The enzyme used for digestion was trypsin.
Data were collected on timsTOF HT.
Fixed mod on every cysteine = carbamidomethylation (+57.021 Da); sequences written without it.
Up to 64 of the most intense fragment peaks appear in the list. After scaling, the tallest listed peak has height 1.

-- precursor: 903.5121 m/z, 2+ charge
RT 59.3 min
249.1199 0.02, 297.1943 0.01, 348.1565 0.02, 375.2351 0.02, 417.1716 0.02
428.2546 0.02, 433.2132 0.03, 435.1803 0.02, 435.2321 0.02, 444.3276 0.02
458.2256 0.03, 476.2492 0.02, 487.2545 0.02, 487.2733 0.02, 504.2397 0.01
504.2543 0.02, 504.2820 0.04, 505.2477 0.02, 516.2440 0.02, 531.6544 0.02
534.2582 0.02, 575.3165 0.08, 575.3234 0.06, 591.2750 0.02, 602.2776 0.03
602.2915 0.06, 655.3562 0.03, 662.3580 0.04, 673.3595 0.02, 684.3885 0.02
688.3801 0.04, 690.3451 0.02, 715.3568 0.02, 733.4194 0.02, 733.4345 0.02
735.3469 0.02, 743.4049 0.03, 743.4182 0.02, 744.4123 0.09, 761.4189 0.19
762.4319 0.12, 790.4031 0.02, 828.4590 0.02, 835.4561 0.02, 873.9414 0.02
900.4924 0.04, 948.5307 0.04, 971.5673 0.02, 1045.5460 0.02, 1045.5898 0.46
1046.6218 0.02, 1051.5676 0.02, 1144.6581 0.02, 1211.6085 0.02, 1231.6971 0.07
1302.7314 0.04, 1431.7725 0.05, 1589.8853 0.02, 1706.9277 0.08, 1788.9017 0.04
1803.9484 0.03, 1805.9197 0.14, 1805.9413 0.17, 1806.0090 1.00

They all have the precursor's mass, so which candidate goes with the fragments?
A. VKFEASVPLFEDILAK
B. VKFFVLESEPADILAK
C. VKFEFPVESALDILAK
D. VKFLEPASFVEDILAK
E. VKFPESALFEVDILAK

VKFEASVPLFEDILAK, candidate A.

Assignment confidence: 0.99
Peak assignments: FEA internal at 348.16; b3 at 375.24; KFEA internal at 476.25; b4-NH3 at 487.25; b4 at 504.28; b5 at 575.32; PLFED internal at 602.28; b6 at 662.36; y6 at 688.38; a7 at 733.42; b7-H2O at 743.40; b7 at 761.42; y7 at 835.46; y8 at 948.53; b9 at 971.57; y9 at 1045.59; y10 at 1144.66; y11 at 1231.70; y12 at 1302.73; y13 at 1431.77; y15 at 1706.93; p at 1806.01